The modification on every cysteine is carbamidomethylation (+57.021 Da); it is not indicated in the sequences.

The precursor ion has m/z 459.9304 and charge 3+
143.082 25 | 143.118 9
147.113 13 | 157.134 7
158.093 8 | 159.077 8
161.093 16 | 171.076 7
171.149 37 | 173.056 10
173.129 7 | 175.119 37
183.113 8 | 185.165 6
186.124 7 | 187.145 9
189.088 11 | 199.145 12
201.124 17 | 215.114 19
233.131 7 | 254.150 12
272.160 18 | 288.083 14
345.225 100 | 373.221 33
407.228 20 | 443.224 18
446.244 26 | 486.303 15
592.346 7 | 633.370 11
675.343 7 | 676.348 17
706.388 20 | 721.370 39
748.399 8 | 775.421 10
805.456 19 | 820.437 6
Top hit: STLSALVNGKPYK - very strong
Formula: C62H104N16O19
Mass error: +2.2 ppm
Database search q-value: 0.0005
Source protein: Acyl-CoA synthetase short-chain family member 3, mitochondrial (Acss3, A0A0G2K047)
Taxon: Rattus norvegicus
Observed mass: 1376.769 Da
Order taken from the database: S1-T2, L3-L6, G9-K10, P11-Y12
Assignments:
m/z 147.113: y1
m/z 161.093: a2
m/z 171.076: b2-H2O
m/z 189.088: b2
m/z 407.228: y3
m/z 592.346: y5
m/z 706.388: y6
m/z 805.456: y7

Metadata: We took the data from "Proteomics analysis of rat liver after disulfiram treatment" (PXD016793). The sample material stems from Rattus norvegicus. Sample details: strain: Sprague-Dawley; material: liver; treatment: none (standard diet alone); dose: 0 mg/kg body weight; medium: standard diet; time: 12 weeks. The proteins underwent trypsin digestion. Peptides were fragmented with HCD and the spectra were recorded on Q Exactive.